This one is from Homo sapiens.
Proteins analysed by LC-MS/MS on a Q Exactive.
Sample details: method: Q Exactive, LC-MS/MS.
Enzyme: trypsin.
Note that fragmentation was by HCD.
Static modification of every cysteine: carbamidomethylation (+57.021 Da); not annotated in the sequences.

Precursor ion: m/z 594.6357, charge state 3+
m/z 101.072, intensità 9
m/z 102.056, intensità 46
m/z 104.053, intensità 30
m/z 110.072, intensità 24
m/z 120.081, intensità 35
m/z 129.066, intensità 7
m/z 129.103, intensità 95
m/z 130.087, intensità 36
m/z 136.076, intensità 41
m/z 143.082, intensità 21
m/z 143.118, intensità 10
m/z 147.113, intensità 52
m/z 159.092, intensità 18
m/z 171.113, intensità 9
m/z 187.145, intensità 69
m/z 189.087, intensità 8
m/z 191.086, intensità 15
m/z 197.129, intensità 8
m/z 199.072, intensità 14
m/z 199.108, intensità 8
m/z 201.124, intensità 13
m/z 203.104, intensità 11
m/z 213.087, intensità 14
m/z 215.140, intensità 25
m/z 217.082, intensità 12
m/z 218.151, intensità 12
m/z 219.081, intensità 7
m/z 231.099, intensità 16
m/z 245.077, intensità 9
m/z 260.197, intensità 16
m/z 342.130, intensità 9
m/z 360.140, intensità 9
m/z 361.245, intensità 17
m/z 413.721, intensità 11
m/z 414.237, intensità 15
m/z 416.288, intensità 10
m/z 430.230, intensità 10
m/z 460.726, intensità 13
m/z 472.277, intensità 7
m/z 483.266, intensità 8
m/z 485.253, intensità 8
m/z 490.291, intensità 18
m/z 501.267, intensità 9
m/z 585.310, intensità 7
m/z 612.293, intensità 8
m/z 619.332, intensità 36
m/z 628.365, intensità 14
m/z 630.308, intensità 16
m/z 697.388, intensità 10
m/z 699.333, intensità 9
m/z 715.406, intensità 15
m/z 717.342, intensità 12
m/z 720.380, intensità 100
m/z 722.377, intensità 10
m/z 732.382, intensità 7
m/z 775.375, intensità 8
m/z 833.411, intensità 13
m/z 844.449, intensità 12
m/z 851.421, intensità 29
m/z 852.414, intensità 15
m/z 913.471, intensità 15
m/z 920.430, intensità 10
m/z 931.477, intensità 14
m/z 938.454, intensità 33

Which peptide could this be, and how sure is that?
TLKGLN(deam)SESMTEETLK (high, 99%)

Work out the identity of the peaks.
720.380 y6+
129.103 y1-H2O+
187.145 a2+
147.113 y1+
102.056 Imm-E
130.087 y1-NH3+
619.332 y5+
938.454 y8+
104.053 Imm-M
851.421 y7+
215.140 b2+
490.291 y4+
361.245 y3+
231.099 int(TE)
260.197 y2+
913.471 b9-H2O+
715.406 b7+
414.237 int(KGLN(deam))
191.086 int(SM-CO)
628.365 b6+
213.087 int(TE-H2O)
931.477 b9+
199.072 int(SE-H2O)
460.726 y8-H2O++
833.411 y7-H2O+
217.082 int(SE)
844.449 b8+
203.104 int(TE-CO)
413.721 b8-H2O++
143.118 int(GL-CO)
697.388 b7-H2O+
360.140 int(TEE)
342.130 int(TEE-H2O)
171.113 int(GL)
775.375 y14-H2O++
189.087 int(SE-CO)
197.129 b2-H2O+
219.081 int(SM)
472.277 y4-H2O+

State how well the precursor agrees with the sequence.
The theoretical m/z is 594.6328, which gives an error of +4.9 ppm.

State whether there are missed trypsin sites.
1 (after K3).